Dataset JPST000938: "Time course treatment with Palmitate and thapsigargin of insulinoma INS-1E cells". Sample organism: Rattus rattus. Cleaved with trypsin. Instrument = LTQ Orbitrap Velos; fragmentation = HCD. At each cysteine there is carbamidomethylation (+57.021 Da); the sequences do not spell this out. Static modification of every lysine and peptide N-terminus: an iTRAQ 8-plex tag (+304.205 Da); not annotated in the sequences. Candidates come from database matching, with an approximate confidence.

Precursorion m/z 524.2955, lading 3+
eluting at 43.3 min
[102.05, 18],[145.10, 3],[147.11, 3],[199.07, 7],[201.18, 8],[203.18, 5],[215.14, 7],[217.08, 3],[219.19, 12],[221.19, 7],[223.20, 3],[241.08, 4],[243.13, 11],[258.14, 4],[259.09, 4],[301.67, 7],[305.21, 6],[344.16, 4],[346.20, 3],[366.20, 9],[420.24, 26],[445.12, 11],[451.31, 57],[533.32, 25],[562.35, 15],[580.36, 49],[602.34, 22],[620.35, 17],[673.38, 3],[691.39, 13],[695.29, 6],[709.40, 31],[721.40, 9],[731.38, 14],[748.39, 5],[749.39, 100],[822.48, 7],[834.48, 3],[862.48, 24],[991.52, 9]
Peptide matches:
1) DLSELEEK (0.99)
Modified residues: only the fixed ones
Elemental formula: C54[13C]14H115N15[15N]2O24
Precursor error: -4.1 ppm
Share of listed intensity explained: 84%
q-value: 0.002
Protein match: Leucine carboxyl methyltransferase 1 (Lcmt1, Q6P4Z6)
Position in protein: 172-179
Peak identities:
- y1, 451.31
- y2, 580.36
- y3, 709.40
- y4, 822.48
- b1, 420.24
- b2, 533.32
- b3, 620.35
- b4, 749.39
- b5, 862.48
- b6, 991.52
- y2-H2O, 562.35
- y3-H2O, 691.39
- y3-H2O^2+, 346.20
- b3-H2O, 602.34
- b4-H2O, 731.38
- a4, 721.40
- a5, 834.48
- SE-H2O internal, 199.07
- EL-CO internal, 215.14
- SE internal, 217.08
- EE-H2O internal, 241.08
- EL internal, 243.13
- EE internal, 259.09
- imm E, 102.05
- cleaved tag, 305.21